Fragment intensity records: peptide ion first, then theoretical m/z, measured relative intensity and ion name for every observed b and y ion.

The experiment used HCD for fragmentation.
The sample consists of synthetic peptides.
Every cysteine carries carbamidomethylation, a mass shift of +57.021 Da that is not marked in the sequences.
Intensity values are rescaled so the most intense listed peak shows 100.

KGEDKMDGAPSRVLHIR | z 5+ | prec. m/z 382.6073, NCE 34
```
#1 175.1190/55 = y1
#2 186.1237/2 = b2
#3 213.1346/4 = y3++
#4 288.2030/25 = y2
#5 315.1663/3 = b3
#6 326.5383/25 = y8+++
#7 350.2173/2 = y9+++
#8 397.2614/3 = y6++
#9 425.2619/13 = y3
#10 430.1932/6 = b4
#11 431.1922/2 = b8++
#12 440.7774/24 = y7++
#13 489.3038/100 = y8++
#14 493.9453/1 = y13+++
#15 524.8223/9 = y9++
#16 538.3460/6 = y4
#17 553.3331/37 = y10++
#18 558.2882/4 = b5
#19 610.8466/17 = y11++
#20 637.4144/5 = y5
#21 676.3668/9 = y12++
```

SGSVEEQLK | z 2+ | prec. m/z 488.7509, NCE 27
```
#1 145.0608/30 = b2
#2 147.1128/12 = y1
#3 232.0928/30 = b3
#4 260.1969/8 = y2
#5 323.6740/1 = y5++
#6 331.1612/4 = b4
#7 373.2082/9 = y6++
#8 388.2554/7 = y3
#9 416.7242/8 = y7++
#10 445.2349/2 = y8++
#11 460.2038/1 = b5
#12 517.2980/24 = y4
#13 646.3406/100 = y5
#14 745.4091/31 = y6
#15 832.4411/24 = y7
#16 889.4625/8 = y8
```

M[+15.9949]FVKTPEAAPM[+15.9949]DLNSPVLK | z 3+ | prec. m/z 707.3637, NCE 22
```
#1 147.1128/2 = y1
#2 295.1111/2 = b2
#3 394.1795/2 = b3
#4 456.3181/2 = y4
#5 460.7310/6 = b8++
#6 496.2495/10 = b9++
#7 543.3501/2 = y5
#8 544.7759/1 = b10++
#9 565.2997/100 = y10++
#10 600.8183/7 = y11++
#11 623.3221/1 = b5
#12 657.3930/3 = y6
#13 675.8071/2 = b12++
#14 770.4771/2 = y7
#15 832.8866/1 = b15++
#16 849.4175/1 = b7
#17 863.9558/1 = y16++
#18 885.5040/5 = y8
#19 913.4901/2 = y17++
#20 920.4546/5 = b8
#21 987.4892/1 = b18++
#22 991.4918/29 = b9
#23 1032.5394/2 = y9
#24 1129.5922/15 = y10
```

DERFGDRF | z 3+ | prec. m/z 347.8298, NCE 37
```
#1 166.0863/100 = y1
#2 322.1874/48 = y2
#3 399.2063/15 = y6++
#4 401.1779/7 = b3
#5 437.2143/30 = y3
#6 463.7276/8 = y7++
#7 494.2358/79 = y4
#8 605.2678/9 = b5
#9 641.3042/12 = y5
```

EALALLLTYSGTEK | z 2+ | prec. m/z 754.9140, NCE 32
```
#1 147.1128/12 = y1
#2 201.0870/52 = b2
#3 276.1554/6 = y2
#4 314.1711/56 = b3
#5 377.2031/9 = y3
#6 385.2082/51 = b4
#7 434.2245/23 = y4
#8 498.2922/32 = b5
#9 521.2566/42 = y5
#10 611.3763/13 = b6
#11 684.3199/42 = y6
#12 785.3676/78 = y7
#13 898.4517/100 = y8
#14 1011.5357/80 = y9
#15 1124.6198/49 = y10
#16 1195.6569/33 = y11
#17 1233.6725/10 = b12
#18 1308.7410/6 = y12
```

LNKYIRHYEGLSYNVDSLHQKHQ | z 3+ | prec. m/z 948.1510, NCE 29
```
#1 147.0764/14 = y1
#2 228.1343/14 = b2
#3 284.1353/86 = y2
#4 412.2303/29 = y3
#5 439.2356/14 = y7++
#6 496.7491/14 = y8++
#7 519.2925/7 = b4
#8 540.2889/21 = y4
#9 544.8036/14 = b8++
#10 609.3250/29 = b9++
#11 637.8356/43 = b10++
#12 677.3478/29 = y5
#13 684.8364/21 = y11++
#14 694.3777/57 = b11++
#15 737.8937/64 = b12++
#16 819.4254/21 = b13++
#17 876.4468/100 = b14++
#18 877.4639/57 = y7
#19 925.5366/14 = b7
#20 925.9810/57 = b15++
#21 983.4945/43 = b16++
#22 992.4908/50 = y8
#23 1027.0105/14 = b17++
#24 1091.5592/29 = y9
#25 1152.0820/36 = b19++
#26 1162.5802/14 = y19++
#27 1205.6022/43 = y10
#28 1216.1113/36 = b20++
#29 1217.6426/21 = b9
#30 1244.1118/14 = y20++
#31 1280.1588/64 = b21++
#32 1368.6655/21 = y11
#33 1387.7480/21 = b11
#34 1455.6975/29 = y12
```

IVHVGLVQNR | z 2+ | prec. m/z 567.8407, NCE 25
```
#1 175.1190/1 = y1
#2 213.1598/3 = b2
#3 350.2187/30 = b3
#4 417.2205/4 = y3
#5 449.2871/14 = b4
#6 461.7645/100 = y8++
#7 506.3085/3 = b5
#8 511.2987/10 = y9++
#9 516.2889/6 = y4
#10 619.3926/3 = b6
#11 629.3729/4 = y5
#12 686.3944/43 = y6
#13 718.4610/2 = b7
#14 785.4628/23 = y7
#15 922.5217/8 = y8
```

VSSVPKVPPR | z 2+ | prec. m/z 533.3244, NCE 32
```
#1 175.1190/8 = y1
#2 187.1077/11 = b2
#3 272.1717/4 = y2
#4 274.1397/9 = b3
#5 347.2239/38 = y6++
#6 369.2245/23 = y3
#7 373.2082/2 = b4
#8 396.7581/3 = y7++
#9 440.2742/4 = y8++
#10 468.2929/11 = y4
#11 483.7902/13 = y9++
#12 596.3879/6 = y5
#13 693.4406/100 = y6
#14 697.4243/5 = b7
#15 792.5090/1 = y7
#16 879.5411/5 = y8
```

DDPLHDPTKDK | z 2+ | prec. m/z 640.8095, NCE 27
```
#1 147.1128/4 = y1
#2 231.0612/1 = b2
#3 262.1397/6 = y2
#4 328.1139/6 = b3
#5 390.2347/1 = y3
#6 420.7141/6 = y7++
#7 441.1980/2 = b4
#8 477.2562/1 = y8++
#9 525.7825/100 = y9++
#10 567.7567/3 = b10++
#11 578.2569/6 = b5
#12 583.2960/17 = y10++
#13 588.3351/23 = y5
#14 693.2839/17 = b6
#15 703.3621/7 = y6
#16 840.4210/8 = y7
#17 953.5051/2 = y8
#18 1019.4792/2 = b9
#19 1050.5579/1 = y9
#20 1134.5062/2 = b10
```

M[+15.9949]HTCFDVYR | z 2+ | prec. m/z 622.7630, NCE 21
```
#1 175.1190/11 = y1
#2 285.1016/100 = b2
#3 338.1823/8 = y2
#4 386.1493/23 = b3
#5 437.2507/34 = y3
#6 546.1799/5 = b4
#7 549.2453/16 = y8++
#8 552.2776/9 = y4
#9 693.2484/4 = b5
#10 699.3461/10 = y5
#11 808.2753/23 = b6
#12 859.3767/37 = y6
#13 907.3437/8 = b7
#14 960.4244/95 = y7
#15 1070.4070/5 = b8
#16 1097.4833/9 = y8
```

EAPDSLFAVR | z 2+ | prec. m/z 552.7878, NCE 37
```
#1 175.1190/22 = y1
#2 201.0870/6 = b2
#3 274.1874/7 = y2
#4 298.1397/2 = b3
#5 345.2245/23 = y3
#6 452.7480/25 = y8++
#7 492.2929/62 = y4
#8 605.3770/26 = y5
#9 692.4090/98 = y6
#10 807.4359/100 = y7
#11 904.4887/48 = y8
```

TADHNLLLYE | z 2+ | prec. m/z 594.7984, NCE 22
```
#1 148.0604/22 = y1
#2 311.1237/79 = y2
#3 383.1981/3 = b7++
#4 424.2078/9 = y3
#5 439.7402/8 = b8++
#6 521.2719/10 = b9++
#7 537.2919/1 = y4
#8 539.2208/1 = b5
#9 652.3049/7 = b6
#10 765.3890/30 = b7
#11 878.4730/100 = b8
#12 1041.5364/20 = b9
```